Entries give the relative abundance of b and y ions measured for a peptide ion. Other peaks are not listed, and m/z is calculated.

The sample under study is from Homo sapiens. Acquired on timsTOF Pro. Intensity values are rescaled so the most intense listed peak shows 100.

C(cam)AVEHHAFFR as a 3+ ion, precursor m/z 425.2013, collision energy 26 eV
322.187 81 y2
339.180 100 y5^2+
407.709 32 y6^2+
469.256 52 y3
472.230 41 y7^2+
540.293 58 y4
557.283 42 y9^2+
677.352 26 y5
814.411 32 y6
943.453 63 y7
1042.522 24 y8

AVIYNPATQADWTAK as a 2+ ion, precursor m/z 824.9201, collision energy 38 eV
284.197 45 b3
319.198 65 y3
505.277 73 y4
561.303 93 b5
620.304 57 y5
658.356 100 b6
691.341 56 y6
729.393 65 b7
920.447 20 y8
991.484 55 y9
1088.537 61 y10
1202.580 84 y11
1365.643 48 y12

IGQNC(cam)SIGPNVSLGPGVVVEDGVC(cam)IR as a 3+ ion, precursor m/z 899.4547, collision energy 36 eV
413.214 47 b4
448.234 60 y3
523.769 58 y9^2+
573.245 26 b5
573.303 42 y10^2+
604.324 37 y5
650.340 100 y12^2+
660.277 54 b6
678.851 65 y13^2+
719.350 45 y6
735.393 42 y14^2+
773.361 86 b7
778.909 61 y15^2+
830.383 45 b8
848.393 59 y7
885.464 30 y17^2+
927.435 28 b9
947.461 29 y8
962.501 27 y19^2+
1041.478 55 b10
1046.530 46 y9
1140.547 30 b11
1142.575 26 y22^2+
1145.598 59 y10
1202.620 29 y11
1227.579 26 b12
1299.673 28 y12
1340.663 58 b13
1356.694 36 y13
1397.684 16 b14
1494.737 71 b15

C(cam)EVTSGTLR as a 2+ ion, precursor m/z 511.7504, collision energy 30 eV
389.149 48 b3
446.272 57 y4
490.197 47 b4
533.304 37 y5
634.352 100 y6
733.420 58 y7
862.463 17 y8

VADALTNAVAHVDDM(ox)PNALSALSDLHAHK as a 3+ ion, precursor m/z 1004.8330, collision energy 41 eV
286.140 64 b3
355.209 75 y3
357.177 69 b4
470.261 30 b5
492.268 52 y4
496.270 100 y9^2+
571.309 46 b6
605.352 49 y5
685.352 39 b7
696.841 84 b14^2+
720.379 66 y6
737.394 71 y14^2+
756.389 51 b8
770.359 45 b15^2+
807.411 44 y7
855.457 63 b9
875.907 39 b17^2+
911.425 92 b18^2+
920.495 5 y8
967.967 36 b19^2+
991.532 50 y9
1047.002 34 b21^2+
1063.553 45 b11
1078.564 55 y10
1103.544 85 b22^2+
1191.648 39 y11
1262.685 48 y12
1272.119 46 y24^2+
1328.661 43 y25^2+
1365.164 50 b27^2+
1376.728 51 y13
1421.693 21 y27^2+
1473.781 37 y14
1539.711 38 b15
1620.816 69 y15

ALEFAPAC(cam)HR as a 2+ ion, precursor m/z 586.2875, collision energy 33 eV
314.171 82 b3
461.239 48 b4
472.209 51 y3
532.277 49 b5
543.246 56 y4
629.329 27 b6
640.298 100 y5
711.336 38 y6
858.404 67 y7
860.397 24 b8
987.447 23 y8